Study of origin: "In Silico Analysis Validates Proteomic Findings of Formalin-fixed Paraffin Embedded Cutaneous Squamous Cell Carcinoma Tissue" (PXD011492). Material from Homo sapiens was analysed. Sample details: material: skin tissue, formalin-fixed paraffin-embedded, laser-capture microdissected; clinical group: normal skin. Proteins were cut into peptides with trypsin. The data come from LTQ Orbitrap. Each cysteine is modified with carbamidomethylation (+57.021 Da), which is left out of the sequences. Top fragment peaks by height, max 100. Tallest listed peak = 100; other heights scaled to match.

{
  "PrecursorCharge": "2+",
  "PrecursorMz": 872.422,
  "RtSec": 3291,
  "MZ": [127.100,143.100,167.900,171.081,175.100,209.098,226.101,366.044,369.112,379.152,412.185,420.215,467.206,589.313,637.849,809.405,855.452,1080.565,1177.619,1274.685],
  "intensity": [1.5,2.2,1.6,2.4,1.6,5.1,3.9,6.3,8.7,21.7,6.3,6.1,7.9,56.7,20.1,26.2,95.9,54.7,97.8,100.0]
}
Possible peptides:
1. (pyro)-QPCTPPPQPQQQQVK 0.90
Mods: cyclisation to pyroglutamate on the N-terminus | Chemical formula: C75H118N22O24S | Explained intensity: 84% | Cleavages seen: 6 of 14 | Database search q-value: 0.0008 | Taxon: Homo sapiens | Residues whose order the peaks leave open: Q1-P2, P7-Q8, P9-K15
Fragment assignments: 209.10: b2, 369.11: b3, 420.22: int(PPPQ), 589.31: y10++, 637.85: y11++, 855.45: y7, 1080.57: y9, 1177.62: y10, 1274.69: y11